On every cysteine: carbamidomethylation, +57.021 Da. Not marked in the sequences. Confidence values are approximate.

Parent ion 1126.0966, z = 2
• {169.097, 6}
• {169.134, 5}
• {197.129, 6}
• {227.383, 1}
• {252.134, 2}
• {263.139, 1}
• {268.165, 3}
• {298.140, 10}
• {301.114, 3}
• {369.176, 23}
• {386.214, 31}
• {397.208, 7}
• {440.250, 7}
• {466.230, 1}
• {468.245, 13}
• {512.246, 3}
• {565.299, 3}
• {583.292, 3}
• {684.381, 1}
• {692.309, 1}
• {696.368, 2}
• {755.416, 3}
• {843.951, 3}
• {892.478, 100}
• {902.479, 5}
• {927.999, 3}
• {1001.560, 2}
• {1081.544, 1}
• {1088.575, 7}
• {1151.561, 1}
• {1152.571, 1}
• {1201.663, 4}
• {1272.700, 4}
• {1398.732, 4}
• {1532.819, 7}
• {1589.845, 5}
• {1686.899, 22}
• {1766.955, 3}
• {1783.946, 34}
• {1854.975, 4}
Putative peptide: VPAEAPPGPYALSVFANAIPGGR (prob. 0.99)
PTMs: none; Precursor mass error: -0.5 ppm; Explained intensity: 94%; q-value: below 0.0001; Source protein: Kelch motif/HYR domain protein (MXAN_6245, Q1CYZ9); Location: 1020-1042; Protein's organism: Myxococcus xanthus
Peak identities: 169.10 -> PA internal, 169.13 -> a2, 197.13 -> b2, 252.13 -> PPG internal, 268.17 -> b3, 298.14 -> PAE internal, 369.18 -> PAEA internal, 386.21 -> y4, 397.21 -> b4, 440.25 -> a5, 466.23 -> PAEAP internal, 468.25 -> b5, 512.25 -> PPGPY internal, 565.30 -> b6, 684.38 -> y7, 755.42 -> y8, 843.95 -> y17++, 892.48 -> y18++, 902.48 -> y9, 928.00 -> y19++, 1001.56 -> y10, 1088.58 -> y11, 1201.66 -> y12, 1272.70 -> y13, 1532.82 -> y15, 1589.85 -> y16, 1686.90 -> y17, 1783.95 -> y18, 1854.98 -> y19

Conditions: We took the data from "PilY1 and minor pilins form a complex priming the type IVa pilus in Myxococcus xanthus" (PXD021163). The sample originates from Myxococcus xanthus DK 1622. Conditions of this sample: strain: DK1622 derivative. The enzyme used for digestion was trypsin. Tandem mass spectra were obtained on Q Exactive.